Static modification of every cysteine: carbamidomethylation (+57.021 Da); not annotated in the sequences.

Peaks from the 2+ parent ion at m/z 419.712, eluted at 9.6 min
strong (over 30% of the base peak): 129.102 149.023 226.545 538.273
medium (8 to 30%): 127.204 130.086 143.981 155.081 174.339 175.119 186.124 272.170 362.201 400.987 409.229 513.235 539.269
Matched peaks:
| m/z | ion |
|---|---|
| 175.119 | y_1 +R |
| 272.170 | y_2 +P |
| 409.229 | y_3 +H |
| 538.273 | y_4 +E |
| 362.201 | y_6++ +GK |
Peptide call: DGKEHPR [firm, 99%]
Modifications: none
Monoisotopic mass: 837.4093 Da
Explained intensity: 28%
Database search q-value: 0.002
Residues whose order the peaks leave open: G2-K3

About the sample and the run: Organism(s): Fomitopsis pinicola. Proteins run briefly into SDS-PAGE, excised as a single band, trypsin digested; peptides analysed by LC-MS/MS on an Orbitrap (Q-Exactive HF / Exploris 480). Proteins were digested with trypsin. Acquisition was done on Orbitrap Exploris 480.